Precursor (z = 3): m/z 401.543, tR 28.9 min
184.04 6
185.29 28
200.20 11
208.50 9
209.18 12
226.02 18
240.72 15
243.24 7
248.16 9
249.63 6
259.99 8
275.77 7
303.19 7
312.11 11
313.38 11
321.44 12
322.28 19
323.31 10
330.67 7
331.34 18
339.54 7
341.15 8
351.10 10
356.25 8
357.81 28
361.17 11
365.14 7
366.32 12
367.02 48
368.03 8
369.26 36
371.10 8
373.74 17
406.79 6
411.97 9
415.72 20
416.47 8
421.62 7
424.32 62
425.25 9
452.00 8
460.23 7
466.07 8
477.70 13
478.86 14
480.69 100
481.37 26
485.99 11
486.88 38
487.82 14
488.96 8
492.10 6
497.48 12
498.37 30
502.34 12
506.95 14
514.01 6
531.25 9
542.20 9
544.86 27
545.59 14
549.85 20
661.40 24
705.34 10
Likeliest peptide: NKIWYEH[+57.0215]R - 0.70
Precursor neutral mass: 1201.607 Da
Annotation: [(369.26, "y2+"), (498.37, "y3+"), (661.40, "y4+"), (331.34, "y4++"), (424.32, "y5++"), (480.69, "y6++"), (544.86, "y7++"), (243.24, "b2+"), (356.25, "b3+"), (705.34, "b5+")]

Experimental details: The sample material stems from Mus musculus. Sample details: material: heart ventricle lysate. Digest: trypsin. Instrument: LTQ Orbitrap Discovery, CID. The fragment scans are low resolution (about ±0.5 m/z).